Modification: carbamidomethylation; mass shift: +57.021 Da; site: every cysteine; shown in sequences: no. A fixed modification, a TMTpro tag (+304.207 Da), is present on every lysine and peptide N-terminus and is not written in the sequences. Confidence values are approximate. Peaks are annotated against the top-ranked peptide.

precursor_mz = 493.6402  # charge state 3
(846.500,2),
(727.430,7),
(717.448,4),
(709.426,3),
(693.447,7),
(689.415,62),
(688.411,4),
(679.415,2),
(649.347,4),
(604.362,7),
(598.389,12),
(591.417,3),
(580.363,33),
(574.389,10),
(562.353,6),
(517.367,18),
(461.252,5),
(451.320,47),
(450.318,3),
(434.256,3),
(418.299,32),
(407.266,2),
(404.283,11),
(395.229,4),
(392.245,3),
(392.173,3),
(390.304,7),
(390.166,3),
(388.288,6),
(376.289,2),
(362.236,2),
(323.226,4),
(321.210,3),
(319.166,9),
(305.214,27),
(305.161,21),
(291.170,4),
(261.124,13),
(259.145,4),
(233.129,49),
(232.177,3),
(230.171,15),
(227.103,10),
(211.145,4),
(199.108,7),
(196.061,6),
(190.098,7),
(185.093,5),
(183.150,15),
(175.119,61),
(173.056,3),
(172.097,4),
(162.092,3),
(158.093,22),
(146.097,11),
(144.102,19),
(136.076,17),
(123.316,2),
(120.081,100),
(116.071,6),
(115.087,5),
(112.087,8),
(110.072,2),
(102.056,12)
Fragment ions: 451.320 (y1) | 580.363 (y2) | 693.447 (y3) | 418.299 (b1) | 517.367 (b2) | 574.389 (b3) | 689.415 (b4) | 562.353 (y2-H2O) | 390.304 (a1) | 102.056 (immonium E) | 305.214 (tag ion)
Putative peptide: LVGDPLEK (confidence 99%)
Modified residues: only the fixed ones
Molecular formula: C55[13C]14H117N11[15N]4O19
Calculated monoisotopic mass: 1477.9001 Da
Precursor error: -0.9 ppm
Bond coverage: 7 of 7
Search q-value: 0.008

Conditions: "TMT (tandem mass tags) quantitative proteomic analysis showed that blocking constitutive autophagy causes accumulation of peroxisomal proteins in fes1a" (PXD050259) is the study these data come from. The biological material was derived from Arabidopsis thaliana. Experimental condition: material: seedlings; medium: MS solid medium. The proteins underwent trypsin digestion. Instrument: Q Exactive HF (fragmentation by HCD).